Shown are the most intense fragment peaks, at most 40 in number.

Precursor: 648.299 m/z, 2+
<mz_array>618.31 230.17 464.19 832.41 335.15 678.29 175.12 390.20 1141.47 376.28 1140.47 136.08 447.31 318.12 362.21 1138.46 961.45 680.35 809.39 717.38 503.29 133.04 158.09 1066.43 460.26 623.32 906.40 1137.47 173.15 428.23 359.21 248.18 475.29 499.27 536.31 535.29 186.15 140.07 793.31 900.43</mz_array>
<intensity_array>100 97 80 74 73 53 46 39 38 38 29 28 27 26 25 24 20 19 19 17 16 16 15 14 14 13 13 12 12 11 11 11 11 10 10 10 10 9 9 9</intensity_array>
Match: (tmt)-C(cam)IDVDEC(cam)R
Conf.: uncertain, 50%
Next best: (tmt)-C(cam)LDVDEC(cam)R - uncertain, 50%
I/L variants: identical fragment masses.
Peak annotations (top candidate): 133.04 imm(C(cam)), 158.09 y1-NH3, 175.12 y1, 230.17 cleaved tag, 318.12 y2-NH3, 335.15 y2, 362.21 a1, 390.20 b1, 464.19 y3, 475.29 a2, 503.29 b2, 618.31 b3, 678.29 y5, 717.38 b4, 793.31 y6, 832.41 b5, 906.40 y7, 961.45 b6

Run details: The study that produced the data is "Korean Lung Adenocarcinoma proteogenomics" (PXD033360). The sample under study is from Homo sapiens. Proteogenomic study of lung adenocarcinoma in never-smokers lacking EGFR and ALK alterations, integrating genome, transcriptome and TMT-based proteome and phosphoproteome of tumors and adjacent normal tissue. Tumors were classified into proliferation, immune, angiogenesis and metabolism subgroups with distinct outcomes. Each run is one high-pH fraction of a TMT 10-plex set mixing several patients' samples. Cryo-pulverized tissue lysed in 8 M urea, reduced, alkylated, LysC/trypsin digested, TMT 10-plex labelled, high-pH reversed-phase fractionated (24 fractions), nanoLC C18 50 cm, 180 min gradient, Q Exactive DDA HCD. Experimental condition: material: lung tissue; clinical group: never-smoker lung adenocarcinoma without EGFR or ALK alteration; extract: tryptic peptides, high-pH reversed-phase fraction, global proteome; fraction: 12. Cleavage enzyme: trypsin. The mass spectrometer used was Q Exactive, with HCD as the fragmentation method.